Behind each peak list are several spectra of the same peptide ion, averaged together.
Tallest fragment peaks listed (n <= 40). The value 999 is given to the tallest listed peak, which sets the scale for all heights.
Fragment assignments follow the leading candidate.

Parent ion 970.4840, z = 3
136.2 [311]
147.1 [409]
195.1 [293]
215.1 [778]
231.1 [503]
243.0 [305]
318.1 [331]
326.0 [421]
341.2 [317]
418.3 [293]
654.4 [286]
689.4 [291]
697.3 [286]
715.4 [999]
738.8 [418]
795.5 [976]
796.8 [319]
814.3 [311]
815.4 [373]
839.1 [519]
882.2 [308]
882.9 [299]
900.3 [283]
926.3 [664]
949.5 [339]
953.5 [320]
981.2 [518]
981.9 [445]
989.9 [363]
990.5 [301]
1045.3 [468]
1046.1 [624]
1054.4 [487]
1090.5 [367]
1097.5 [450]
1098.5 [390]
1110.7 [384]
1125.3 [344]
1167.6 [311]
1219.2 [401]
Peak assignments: y1 +K (147.1), y4 +SLA (418.3), y7 +PSI (715.4), y8 +V (814.3), y13(2+) (654.4), y16(2+) +PNA (795.5), y17(2+) +S (839.1), y18(2+) +S (882.9), y19(2+) +S (926.3), y20(2+) +Q[Deamidated] (990.5), y21(2+) +Q (1054.4), y24(2+) +SEL (1219.2), b2 +EI (243.0), b6 (689.4), a2 (215.1), y7-H2O or y21-H2O(3+) (697.3)
Leading candidate: EITESELQQ[Deamidated]SSSPNAEVGHAVPSISLAK
Probability correct: 0.45
Could also be: EITESELQ[Deamidated]QSSSPNAEVGHAVPSISLAK [0.35]; EITESELQQSSSPN[Deamidated]AEVGHAVPSISLAK [0.15]

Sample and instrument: The sample was taken from Zea mays. Fragmentation was carried out by HCD. Fragment m/z values are accurate only to about 0.5.